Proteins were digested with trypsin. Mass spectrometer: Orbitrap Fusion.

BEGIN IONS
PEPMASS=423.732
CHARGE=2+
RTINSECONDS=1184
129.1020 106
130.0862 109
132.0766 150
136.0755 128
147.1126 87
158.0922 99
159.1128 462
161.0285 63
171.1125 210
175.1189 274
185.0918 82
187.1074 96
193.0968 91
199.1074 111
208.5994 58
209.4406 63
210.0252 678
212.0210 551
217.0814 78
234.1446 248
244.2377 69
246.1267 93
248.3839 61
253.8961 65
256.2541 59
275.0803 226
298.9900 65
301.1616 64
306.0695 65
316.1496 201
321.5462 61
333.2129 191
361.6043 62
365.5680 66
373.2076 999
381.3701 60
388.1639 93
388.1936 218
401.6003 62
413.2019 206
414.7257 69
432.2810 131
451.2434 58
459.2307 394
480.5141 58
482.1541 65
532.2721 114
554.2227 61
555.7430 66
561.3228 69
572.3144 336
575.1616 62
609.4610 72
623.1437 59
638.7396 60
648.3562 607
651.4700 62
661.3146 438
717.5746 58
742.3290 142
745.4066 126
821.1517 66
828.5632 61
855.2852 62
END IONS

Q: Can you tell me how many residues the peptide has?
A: Its length is 8 residues.

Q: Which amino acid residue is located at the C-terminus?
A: It is lysine (K).

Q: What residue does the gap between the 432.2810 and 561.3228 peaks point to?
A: The match is glutamate (E): gap 129.0418, residue mass 129.0426.

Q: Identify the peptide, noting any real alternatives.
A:
1) TPSEVVSK (0.99)

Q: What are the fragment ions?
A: 373.2076 = y7 2+, 648.3562 = y6, 234.1446 = y2, 171.1125 = a2, 413.2019 = internal-PSEV, 316.1496 = internal-SEV, 333.2129 = y3, 432.2810 = y4, 745.4066 = y7, 199.1074 = b2, 130.0862 = y1-NH3, 129.1020 = y1-H2O, 147.1126 = y1, 561.3228 = y5, 414.7257 = prec-H2O 2+

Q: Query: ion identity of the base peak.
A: m/z 373.2076 corresponds to y7 2+, i.e. the last 7 residues (PSEVVSK), charge 2+.